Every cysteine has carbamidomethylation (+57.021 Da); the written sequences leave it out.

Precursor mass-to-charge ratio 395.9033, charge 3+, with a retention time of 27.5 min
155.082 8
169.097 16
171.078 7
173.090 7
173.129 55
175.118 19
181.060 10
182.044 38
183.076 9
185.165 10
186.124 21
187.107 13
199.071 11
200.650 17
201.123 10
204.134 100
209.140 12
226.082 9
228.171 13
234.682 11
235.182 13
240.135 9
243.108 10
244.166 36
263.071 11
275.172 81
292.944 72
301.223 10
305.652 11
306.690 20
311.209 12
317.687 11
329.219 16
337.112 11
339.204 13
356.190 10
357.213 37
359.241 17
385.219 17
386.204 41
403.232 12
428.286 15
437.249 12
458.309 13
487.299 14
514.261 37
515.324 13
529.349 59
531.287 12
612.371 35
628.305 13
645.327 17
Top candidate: VKTVLNQQAGK (near certain, 99%)
Intensity explained: 40%
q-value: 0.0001
Measured neutral mass: 1184.688 Da
Explained peaks:
155.082 8 unassigned
169.097 16 unassigned
171.078 7 unassigned
173.090 7 unassigned
173.129 55 unassigned
175.118 19 unassigned
181.060 10 unassigned
182.044 38 unassigned
183.076 9 unassigned
185.165 10 unassigned
186.124 21 y2-H2O
187.107 13 y2-NH3
199.071 11 unassigned
200.650 17 unassigned
201.123 10 unassigned
204.134 100 y2
209.140 12 unassigned
226.082 9 unassigned
228.171 13 b2
234.682 11 unassigned
235.182 13 unassigned
240.135 9 unassigned
243.108 10 unassigned
244.166 36 unassigned
263.071 11 unassigned
275.172 81 y3
292.944 72 unassigned
301.223 10 a3
305.652 11 unassigned
306.690 20 unassigned
311.209 12 b3-H2O
317.687 11 unassigned
329.219 16 b3
337.112 11 unassigned
339.204 13 unassigned
356.190 10 LNQ internal
357.213 37 unassigned
359.241 17 unassigned
385.219 17 y4-H2O
386.204 41 y4-NH3
403.232 12 y4
428.286 15 b4
437.249 12 unassigned
458.309 13 unassigned
487.299 14 unassigned
514.261 37 y5-NH3
515.324 13 unassigned
529.349 59 unassigned
531.287 12 y5
612.371 35 unassigned
628.305 13 y6-NH3
645.327 17 y6

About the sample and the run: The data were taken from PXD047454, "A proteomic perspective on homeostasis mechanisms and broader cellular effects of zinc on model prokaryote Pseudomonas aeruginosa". Sample origin: Pseudomonas aeruginosa PAO1. Sample conditions: material: cells; medium: M9 minimal medium; time: 16 h (mid-log phase). Proteins were proteolysed with trypsin. Instrument | Q Exactive.